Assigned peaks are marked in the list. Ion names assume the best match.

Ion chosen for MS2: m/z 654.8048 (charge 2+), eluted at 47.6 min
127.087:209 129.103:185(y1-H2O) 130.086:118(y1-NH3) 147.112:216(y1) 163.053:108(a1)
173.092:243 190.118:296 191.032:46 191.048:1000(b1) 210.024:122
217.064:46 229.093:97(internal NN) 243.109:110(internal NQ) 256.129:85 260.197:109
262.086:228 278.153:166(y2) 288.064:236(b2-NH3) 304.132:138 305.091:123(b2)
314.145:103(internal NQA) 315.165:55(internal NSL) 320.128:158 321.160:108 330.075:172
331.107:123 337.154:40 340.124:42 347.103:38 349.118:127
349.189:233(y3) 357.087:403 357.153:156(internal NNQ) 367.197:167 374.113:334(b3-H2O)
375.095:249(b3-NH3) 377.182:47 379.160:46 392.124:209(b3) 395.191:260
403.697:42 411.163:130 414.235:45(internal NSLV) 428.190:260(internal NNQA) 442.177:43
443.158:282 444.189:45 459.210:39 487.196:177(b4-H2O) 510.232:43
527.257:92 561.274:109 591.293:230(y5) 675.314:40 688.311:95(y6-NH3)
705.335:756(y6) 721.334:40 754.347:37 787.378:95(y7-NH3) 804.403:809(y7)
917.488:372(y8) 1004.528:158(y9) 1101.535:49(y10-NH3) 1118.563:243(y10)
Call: [+43.0058]-M[+15.9949]NSLVNNQAMK (0.90)
Elemental formula: C51H89N17O19S2; Theoretical neutral mass: 1307.5962 Da; Share of listed intensity explained: 62%; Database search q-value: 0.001

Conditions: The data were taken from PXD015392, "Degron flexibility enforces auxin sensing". Taxonomy: Arabidopsis thaliana. In vitro ubiquitylation reactions stopped with urea, reduced and alkylated (or not), trypsin digested, desalted; C18 nano-LC 120 min gradient on Q Exactive Plus, Top10 DDA HCD; GG/LRGG remnant search. Proteins were subjected to digestion with trypsin. Mass spectrometer used: Q Exactive Plus.